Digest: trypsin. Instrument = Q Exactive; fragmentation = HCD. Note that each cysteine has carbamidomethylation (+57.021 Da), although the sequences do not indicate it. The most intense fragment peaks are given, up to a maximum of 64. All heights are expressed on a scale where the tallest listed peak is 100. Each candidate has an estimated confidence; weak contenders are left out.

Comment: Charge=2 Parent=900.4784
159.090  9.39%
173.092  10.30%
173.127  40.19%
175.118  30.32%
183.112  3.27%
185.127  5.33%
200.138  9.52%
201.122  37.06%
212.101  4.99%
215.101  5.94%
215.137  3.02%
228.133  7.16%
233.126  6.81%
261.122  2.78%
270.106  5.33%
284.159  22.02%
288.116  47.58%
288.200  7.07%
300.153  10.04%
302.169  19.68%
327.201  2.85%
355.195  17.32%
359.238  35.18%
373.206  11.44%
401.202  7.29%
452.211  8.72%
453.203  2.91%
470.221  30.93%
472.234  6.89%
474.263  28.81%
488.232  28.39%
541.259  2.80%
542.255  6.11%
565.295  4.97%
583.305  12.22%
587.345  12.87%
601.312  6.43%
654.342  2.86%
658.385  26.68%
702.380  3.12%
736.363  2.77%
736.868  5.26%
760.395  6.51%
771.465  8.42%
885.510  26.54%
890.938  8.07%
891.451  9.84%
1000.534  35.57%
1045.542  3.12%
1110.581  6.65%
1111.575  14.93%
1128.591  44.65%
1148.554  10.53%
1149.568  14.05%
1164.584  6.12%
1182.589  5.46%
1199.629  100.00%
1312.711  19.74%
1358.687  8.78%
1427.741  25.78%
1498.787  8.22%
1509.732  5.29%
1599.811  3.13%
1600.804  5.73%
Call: SLTADIAQDNLAIDALR [firm]
Monoisotopic mass: 1798.9425 Da; Mass error: -0.1 ppm; Backbone bonds with an ion: 15 of 16; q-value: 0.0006; Neutral mass: 1798.942 Da; Stretches of unproven order: S1-L2
Annotation:
173.092 internal TA
173.127 a2
175.118 y1
183.112 b2-18
185.127 internal IA
200.138 internal NL-28
201.122 b2
215.137 internal LT
228.133 internal NL
270.106 internal TAD-18
284.159 b3-18
288.116 internal TAD
288.200 y2
300.153 internal ADI
302.169 b3
355.195 b4-18
359.238 y3
373.206 b4
401.202 internal LTAD
470.221 b5-18
474.263 y4
488.232 b5
583.305 b6-18
587.345 y5
601.312 b6
654.342 b7-18
658.385 y6
771.465 y7
885.510 y8
1000.534 y9
1110.581 y10-18
1111.575 y10-17
1128.591 y10
1199.629 y11
1312.711 y12
1427.741 y13
1498.787 y14
1599.811 y15
1600.804 y15+i